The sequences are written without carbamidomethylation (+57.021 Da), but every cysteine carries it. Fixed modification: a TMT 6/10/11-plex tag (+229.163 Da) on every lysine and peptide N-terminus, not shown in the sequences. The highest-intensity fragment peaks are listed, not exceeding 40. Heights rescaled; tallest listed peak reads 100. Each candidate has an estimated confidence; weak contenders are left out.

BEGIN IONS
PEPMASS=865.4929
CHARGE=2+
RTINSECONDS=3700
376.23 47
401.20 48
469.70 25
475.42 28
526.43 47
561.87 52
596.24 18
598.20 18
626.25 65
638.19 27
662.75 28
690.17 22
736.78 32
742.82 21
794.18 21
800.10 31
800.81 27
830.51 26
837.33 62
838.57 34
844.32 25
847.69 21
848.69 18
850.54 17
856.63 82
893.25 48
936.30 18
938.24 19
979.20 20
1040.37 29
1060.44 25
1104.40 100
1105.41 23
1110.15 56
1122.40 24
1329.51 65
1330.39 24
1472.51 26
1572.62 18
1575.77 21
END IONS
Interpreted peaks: 376.23 y1 +K; 690.17 y3 +WQ; 837.33 y4 +F; 936.30 y5 +V; 1104.40 y7 +PA; 1329.51 y9 +PQ; 401.20 b2 +GN; 626.25 b4 +PQ; 794.18 b6 +PA; 893.25 b7 +V; 1040.37 b8 +F; 598.20 a4; 856.63 prec-H2O++; 1105.41 y7 13C; 1330.39 y9 13C
Match: GNPQPAVFWQK (prob. 99%)
Modified residues: only the fixed ones | Error: -0.3 ppm | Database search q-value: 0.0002 | Taxon: Mus musculus | Order taken from the database: G1-N2, P3-Q4, P5-A6, W9-Q10

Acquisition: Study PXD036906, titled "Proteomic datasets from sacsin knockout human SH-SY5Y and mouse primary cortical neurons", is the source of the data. The sample under study is from Mus musculus. Digest: trypsin. The method of fragmentation was CID. MS2 resolution: low (0.5 m/z tolerance).